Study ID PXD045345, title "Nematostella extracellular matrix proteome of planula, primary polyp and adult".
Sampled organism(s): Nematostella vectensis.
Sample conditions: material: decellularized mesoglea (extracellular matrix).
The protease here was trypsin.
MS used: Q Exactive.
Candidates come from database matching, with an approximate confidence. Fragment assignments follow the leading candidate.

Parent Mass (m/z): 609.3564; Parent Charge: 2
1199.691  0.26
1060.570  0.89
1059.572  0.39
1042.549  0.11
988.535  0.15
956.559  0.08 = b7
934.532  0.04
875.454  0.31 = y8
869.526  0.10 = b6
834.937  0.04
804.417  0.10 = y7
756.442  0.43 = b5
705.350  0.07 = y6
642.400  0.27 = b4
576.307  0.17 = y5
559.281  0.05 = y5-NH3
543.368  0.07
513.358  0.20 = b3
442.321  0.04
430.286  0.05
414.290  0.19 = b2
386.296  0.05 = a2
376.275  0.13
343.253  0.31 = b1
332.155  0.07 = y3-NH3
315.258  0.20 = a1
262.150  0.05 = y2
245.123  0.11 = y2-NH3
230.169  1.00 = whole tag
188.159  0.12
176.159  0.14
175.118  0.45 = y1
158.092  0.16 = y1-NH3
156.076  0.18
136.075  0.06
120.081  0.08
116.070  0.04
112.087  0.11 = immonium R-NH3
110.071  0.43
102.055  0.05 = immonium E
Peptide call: (+229.16)-LAVENLSSR
Match confidence: very high
Also possible: none found
Formula: C49[13C]4H93N14[15N]O17; Monoisotopic mass: 1216.6978 Da; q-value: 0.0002; Protein: RRM domain-containing protein (NEMVEDRAFT_v1g230980, A7SV28); Organism: Nematostella vectensis; Measured neutral mass: 1216.698 Da